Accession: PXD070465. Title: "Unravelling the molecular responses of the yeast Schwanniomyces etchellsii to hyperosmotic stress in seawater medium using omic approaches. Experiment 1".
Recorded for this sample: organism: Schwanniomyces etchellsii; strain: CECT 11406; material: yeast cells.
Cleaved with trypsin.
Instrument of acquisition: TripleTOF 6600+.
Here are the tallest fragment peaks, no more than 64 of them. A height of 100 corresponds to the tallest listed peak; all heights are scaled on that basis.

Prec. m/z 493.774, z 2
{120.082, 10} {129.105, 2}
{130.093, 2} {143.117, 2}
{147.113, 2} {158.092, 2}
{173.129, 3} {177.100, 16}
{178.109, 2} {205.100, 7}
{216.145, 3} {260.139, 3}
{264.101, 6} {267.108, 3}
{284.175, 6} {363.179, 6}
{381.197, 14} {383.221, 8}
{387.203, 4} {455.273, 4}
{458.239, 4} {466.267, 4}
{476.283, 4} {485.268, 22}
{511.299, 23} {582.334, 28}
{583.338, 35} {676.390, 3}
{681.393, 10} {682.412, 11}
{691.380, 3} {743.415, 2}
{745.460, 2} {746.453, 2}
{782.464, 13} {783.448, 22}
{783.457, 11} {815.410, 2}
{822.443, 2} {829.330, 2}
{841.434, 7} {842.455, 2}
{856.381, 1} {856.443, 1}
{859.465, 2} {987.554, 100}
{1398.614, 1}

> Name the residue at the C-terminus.
Lysine, written K.

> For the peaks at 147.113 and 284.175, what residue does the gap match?
gap=137.062; residue=histidine (H); residue mass=137.059

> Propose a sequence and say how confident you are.
GFTVAGGIHK, 0.99

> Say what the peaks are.
y6+ 582.334; y5+ 511.299; precursor-NH3++ 485.268; a2+ 177.100; y8+ 782.464; immonium F 120.082; y7+ 681.393; y8-NH3++ 383.221; b2+ 205.100; y2+ 284.175; b4-H2O+ 387.203; b5-H2O+ 458.239; y1+ 147.113